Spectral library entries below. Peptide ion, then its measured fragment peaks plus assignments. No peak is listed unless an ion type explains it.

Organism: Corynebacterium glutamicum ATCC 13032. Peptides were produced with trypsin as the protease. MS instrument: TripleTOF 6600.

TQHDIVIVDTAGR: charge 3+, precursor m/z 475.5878
110.072/25 [imm H];
112.087/13 [imm R-NH3];
158.094/16 [y1-NH3+];
173.091/17 [int(TA)];
175.119/52 [y1+];
215.111/28 [y2-NH3+];
253.094/81 [int(HD)];
286.152/19 [y3-NH3+];
298.143/10 [b5++];
303.180/30 [y3+];
349.166/16 [b3-H2O+];
366.180/21 [int(HDI)];
367.175/20 [b3+];
386.215/8 [y4-H2O+];
404.224/100 [y4+];
464.190/8 [b4-H2O+];
482.197/87 [b4+];
501.243/10 [y5-H2O+];
502.231/13 [y5-NH3+];
519.250/91 [y5+];
567.290/24 [a5+];
577.276/8 [b5-H2O+];
595.281/65 [b5+];
600.317/21 [y6-H2O+];
618.319/60 [y6+];
666.355/12 [a6+];
676.351/11 [b6-H2O+];
694.353/49 [b6+];
731.406/21 [y7+];
807.450/13 [b7+]
Estimated probability: 99%